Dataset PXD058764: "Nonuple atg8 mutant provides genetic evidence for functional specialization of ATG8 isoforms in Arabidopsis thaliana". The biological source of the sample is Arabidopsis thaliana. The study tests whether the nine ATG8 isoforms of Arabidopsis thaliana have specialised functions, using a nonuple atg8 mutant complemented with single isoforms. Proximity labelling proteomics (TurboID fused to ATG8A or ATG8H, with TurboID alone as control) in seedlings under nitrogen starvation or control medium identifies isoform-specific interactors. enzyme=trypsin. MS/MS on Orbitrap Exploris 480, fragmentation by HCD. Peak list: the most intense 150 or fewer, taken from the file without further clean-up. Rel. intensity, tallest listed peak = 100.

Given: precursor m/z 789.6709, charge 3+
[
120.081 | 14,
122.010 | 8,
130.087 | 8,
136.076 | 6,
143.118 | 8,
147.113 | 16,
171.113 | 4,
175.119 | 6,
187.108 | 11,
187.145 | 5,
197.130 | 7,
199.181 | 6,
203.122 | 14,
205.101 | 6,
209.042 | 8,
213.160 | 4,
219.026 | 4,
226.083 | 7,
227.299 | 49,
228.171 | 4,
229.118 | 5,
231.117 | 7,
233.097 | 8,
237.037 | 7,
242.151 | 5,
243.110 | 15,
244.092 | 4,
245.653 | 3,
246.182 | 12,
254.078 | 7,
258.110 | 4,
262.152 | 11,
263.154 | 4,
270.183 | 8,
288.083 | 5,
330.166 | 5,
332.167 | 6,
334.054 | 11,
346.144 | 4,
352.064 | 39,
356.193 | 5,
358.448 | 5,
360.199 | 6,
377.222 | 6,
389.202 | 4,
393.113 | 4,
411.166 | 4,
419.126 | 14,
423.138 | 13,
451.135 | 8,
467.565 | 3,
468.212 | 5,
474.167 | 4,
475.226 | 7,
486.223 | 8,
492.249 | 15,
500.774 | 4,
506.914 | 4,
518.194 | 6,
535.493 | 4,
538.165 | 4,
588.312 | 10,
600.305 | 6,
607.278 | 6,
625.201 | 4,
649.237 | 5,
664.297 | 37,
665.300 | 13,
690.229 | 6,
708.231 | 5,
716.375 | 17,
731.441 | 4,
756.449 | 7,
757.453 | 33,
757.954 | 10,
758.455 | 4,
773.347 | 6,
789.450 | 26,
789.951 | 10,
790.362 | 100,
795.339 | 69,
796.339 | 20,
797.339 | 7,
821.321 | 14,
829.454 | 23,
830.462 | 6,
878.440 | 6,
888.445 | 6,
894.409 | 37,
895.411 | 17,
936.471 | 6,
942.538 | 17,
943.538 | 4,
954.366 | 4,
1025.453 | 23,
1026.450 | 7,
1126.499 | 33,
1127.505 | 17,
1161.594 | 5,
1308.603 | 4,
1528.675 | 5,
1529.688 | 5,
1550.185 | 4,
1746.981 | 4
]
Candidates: {"C(mmts)SDVSSTIDSSLTMVMGDDMVK": 0.99}
Modified residues: methylthio (MMTS) blocking on C1; Error: +3.7 ppm; Share of listed intensity explained: 52%; Bond coverage: 17 of 21; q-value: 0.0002; Residues whose order the peaks leave open: C1-S2, T7-I8, S10-L12
Peak identities:
122.010  a1
130.087  y1-NH3
147.113  y1
187.108  internal-VS
203.122  internal-MV-CO
205.101  internal-TM-CO
209.042  a2
219.026  b2-H2O
228.171  y2-H2O
229.118  internal-ID
231.117  internal-MV
233.097  internal-TM
237.037  b2
246.182  y2
288.083  internal-GDD
330.166  internal-TID
332.167  internal-TMV
334.054  b3-H2O
346.144  internal-DMV
352.064  b3
360.199  y3-NH3
377.222  y3
389.202  internal-SSTI
419.126  internal-MGDD
423.138  a4
451.135  b4
475.226  y4-NH3
492.249  y4
538.165  b5
607.278  y5
625.201  b6
664.297  y6
665.300  y6 isotope
708.231  b7-H2O
795.339  y7
796.339  y7 isotope
797.339  y7 2nd isotope
821.321  b8-H2O
894.409  y8
895.411  y8 isotope
954.366  b9
1025.453  y9
1026.450  y9 isotope
1126.499  y10
1127.505  y10 isotope
1308.603  y12-H2O
1528.675  y14
1529.688  y14 isotope